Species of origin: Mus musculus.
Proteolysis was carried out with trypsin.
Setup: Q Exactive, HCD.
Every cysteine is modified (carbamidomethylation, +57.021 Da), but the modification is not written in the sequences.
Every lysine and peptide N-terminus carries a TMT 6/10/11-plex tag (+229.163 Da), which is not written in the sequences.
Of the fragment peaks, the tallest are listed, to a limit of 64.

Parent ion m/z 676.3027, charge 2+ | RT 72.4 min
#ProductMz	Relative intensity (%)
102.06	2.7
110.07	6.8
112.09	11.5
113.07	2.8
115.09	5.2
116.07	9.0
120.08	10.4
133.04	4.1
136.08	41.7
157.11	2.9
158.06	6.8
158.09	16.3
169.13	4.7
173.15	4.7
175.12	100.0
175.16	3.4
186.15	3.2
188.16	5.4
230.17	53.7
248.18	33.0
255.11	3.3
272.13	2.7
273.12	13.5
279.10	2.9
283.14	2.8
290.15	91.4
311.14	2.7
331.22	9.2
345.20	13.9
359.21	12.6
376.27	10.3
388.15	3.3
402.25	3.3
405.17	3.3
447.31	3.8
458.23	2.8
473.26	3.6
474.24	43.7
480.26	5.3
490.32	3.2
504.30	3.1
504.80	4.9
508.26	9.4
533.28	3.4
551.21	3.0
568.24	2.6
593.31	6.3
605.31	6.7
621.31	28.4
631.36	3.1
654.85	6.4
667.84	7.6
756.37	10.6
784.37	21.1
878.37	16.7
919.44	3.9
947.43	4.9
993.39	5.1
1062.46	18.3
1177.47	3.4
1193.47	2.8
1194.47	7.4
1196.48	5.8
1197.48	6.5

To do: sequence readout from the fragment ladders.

The neutral mass calculated from the precursor m/z 676.3027 and charge 2+ is 1350.591 Da.

From a start of water plus a proton (19.018), the y ions read from the C-terminal end:
y1 175.12: +156.10 = R
y2 290.15: +115.03 = D
y3 405.17: +115.02 = D
y4 568.24: +163.07 = Y
y6 878.37: +310.13 = a gap that may be F + Y (this step gives no order)
y7 993.39: +115.02 = D
How far from the last y ion to MH+? 358.21 = E with the terminal +229.16

Series: b; read from: N-terminus; start: a proton (1.007):
b1 359.21: +358.20 = E with the terminal +229.16
b2 474.24: +115.03 = D
b3 621.31: +147.07 = F
b4 784.37: +163.06 = Y
b5 947.43: +163.06 = Y
b6 1062.46: +115.03 = D
MH+ - H2O - last b ion: 271.13 = a gap that may be D + R (this step gives no order)

The peptide assignment is EDFYYDDR, for which the calculated mass is 1350.593 Da.

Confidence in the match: confident
Interpreted peaks: {"175.12": "y1", "290.15": "y2", "230.17": "whole tag", "474.24": "b2", "136.08": "immonium Y", "621.31": "b3", "784.37": "b4", "1062.46": "b6", "878.37": "y6", "158.09": "y1-NH3", "273.12": "y2-NH3", "359.21": "b1", "112.09": "immonium R-NH3", "756.37": "a4", "120.08": "immonium F", "331.22": "a1", "593.31": "a3", "993.39": "y7", "947.43": "b5", "919.44": "a5", "405.17": "y3", "388.15": "y3-NH3", "551.21": "y4-NH3", "157.11": "y1-H2O", "279.10": "YD internal", "283.14": "FY-CO internal", "272.13": "y2-H2O", "311.14": "FY internal", "102.06": "immonium E", "568.24": "y4"}